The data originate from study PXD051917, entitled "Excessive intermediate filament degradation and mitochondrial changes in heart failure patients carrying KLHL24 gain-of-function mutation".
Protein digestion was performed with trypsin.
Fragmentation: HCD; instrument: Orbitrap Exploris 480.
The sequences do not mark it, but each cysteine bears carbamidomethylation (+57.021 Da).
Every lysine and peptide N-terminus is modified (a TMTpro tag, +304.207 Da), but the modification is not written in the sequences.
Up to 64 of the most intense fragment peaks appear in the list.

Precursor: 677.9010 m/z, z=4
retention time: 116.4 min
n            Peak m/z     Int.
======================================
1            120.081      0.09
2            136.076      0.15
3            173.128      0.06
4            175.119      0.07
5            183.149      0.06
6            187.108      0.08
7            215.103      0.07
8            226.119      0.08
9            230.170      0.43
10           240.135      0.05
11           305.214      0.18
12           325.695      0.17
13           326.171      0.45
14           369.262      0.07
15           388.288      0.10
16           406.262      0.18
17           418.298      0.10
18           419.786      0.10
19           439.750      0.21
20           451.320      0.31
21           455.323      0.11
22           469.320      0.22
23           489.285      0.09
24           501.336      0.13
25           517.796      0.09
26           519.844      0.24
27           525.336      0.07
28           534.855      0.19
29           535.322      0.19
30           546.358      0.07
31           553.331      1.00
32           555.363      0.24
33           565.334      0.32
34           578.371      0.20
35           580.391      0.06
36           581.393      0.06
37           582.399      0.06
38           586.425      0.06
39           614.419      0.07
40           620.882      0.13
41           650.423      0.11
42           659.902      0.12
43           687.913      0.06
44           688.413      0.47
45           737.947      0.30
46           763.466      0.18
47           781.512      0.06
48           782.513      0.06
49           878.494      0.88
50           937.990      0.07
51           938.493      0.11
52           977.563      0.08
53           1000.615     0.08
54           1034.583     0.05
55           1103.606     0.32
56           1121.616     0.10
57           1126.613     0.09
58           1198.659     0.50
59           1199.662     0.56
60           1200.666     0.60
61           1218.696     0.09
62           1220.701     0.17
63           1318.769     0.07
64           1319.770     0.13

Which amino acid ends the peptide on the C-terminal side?
K = lysine.

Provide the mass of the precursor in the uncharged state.
Applying (m/z − 1.00728) × 4 yields 2707.575 Da.

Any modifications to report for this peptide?
No modification to report.

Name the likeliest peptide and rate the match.
TFPLDVGSIVGYSGQKK [firm, 99%]

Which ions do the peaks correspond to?
y1 (451.32); y4(2+) (534.86); y5(2+) (578.37); y6(2+) (659.90); y7(2+) (688.41); y8(2+) (737.95); b1 (406.26); b2 (553.33); b4 (763.47); b5 (878.49); b6 (977.56); b7 (1034.58); b8 (1121.62); b2-H2O (535.32); b8-H2O (1103.61); a2 (525.34); int DV-CO (187.11); int DV (215.10); int PLD (326.17); immonium F (120.08); immonium Y (136.08); whole tag (305.21)

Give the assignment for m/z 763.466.
You are looking at b4 at m/z 763.466, which corresponds to the first 4 residues (TFPL), charge 1+.

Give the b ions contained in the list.
b1, b2, b4, b5, b6, b7 and b8.

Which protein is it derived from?
Prolyl endopeptidase (PREP, P48147), residues 374 to 390.

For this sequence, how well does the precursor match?
The mass error is +0.7 ppm, as the calculated m/z is 677.9005.